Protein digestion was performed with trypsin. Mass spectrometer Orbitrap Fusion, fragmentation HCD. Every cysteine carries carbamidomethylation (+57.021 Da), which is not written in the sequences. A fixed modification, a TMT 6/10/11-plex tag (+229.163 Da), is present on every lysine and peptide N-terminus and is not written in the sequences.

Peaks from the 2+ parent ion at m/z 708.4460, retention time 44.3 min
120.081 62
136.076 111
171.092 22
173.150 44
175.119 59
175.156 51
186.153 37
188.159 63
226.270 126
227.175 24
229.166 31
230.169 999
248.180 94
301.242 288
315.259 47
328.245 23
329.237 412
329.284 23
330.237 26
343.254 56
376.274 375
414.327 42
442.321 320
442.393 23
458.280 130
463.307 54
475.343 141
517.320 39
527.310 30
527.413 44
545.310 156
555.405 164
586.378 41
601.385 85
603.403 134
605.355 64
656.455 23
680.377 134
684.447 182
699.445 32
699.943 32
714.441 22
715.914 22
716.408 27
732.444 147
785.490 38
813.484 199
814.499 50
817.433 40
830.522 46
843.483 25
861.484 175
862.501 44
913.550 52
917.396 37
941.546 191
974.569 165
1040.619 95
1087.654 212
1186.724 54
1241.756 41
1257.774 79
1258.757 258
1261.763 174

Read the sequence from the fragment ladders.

Precursor m/z = 708.4460, charge = 2+, neutral mass = 1414.877 Da.

Beginning at water plus a proton (19.018), read the y ions from the C-terminus:
y1 376.274: +357.256 = K(+229.16)
y2 475.343: +99.069 = V
y3 603.403: +128.060 = Q
y4 732.444: +129.041 = E
y5 861.484: +129.040 = E
y6 974.569: +113.085 = L/I
y7 1087.654: +113.085 = L/I
From the last y ion to the whole peptide (MH+): 328.23 = V with the terminal +229.16

b-ion ladder, read starting at the N-terminus, from a single proton (1.007):
b1 329.237: +328.230 = V with the terminal +229.16
b2 442.321: +113.084 = L/I
b3 555.405: +113.084 = L/I
b4 684.447: +129.042 = E
b5 813.484: +129.037 = E
b6 941.546: +128.062 = Q
b7 1040.619: +99.073 = V
From: last b ion; to: whole peptide (MH+ - H2O); difference: 357.26 = K(+229.16)

Sequence matched: VLLEEQVK (theoretical mass 1414.880 Da). The masses do not tell L from I, so that choice is not read from the ladders.

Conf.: 99%
Labelled peaks: int. LL (227.175), cleaved tag (230.169), a1 (301.242), b1 (329.237), y1 (376.274), a2 (414.327), b2 (442.321), y2 (475.343), a3 (527.413), b3 (555.405), y3-NH3 (586.378), y3 (603.403), a4 (656.455), b4 (684.447), precursor-H2O 2+ (699.445), precursor-H2O 2+ M+1 (699.943), y4 (732.444), a5 (785.490), b5 (813.484), y5-H2O (843.483), y5 (861.484), a6 (913.550), b6 (941.546), y6 (974.569), b7 (1040.619), y7 (1087.654)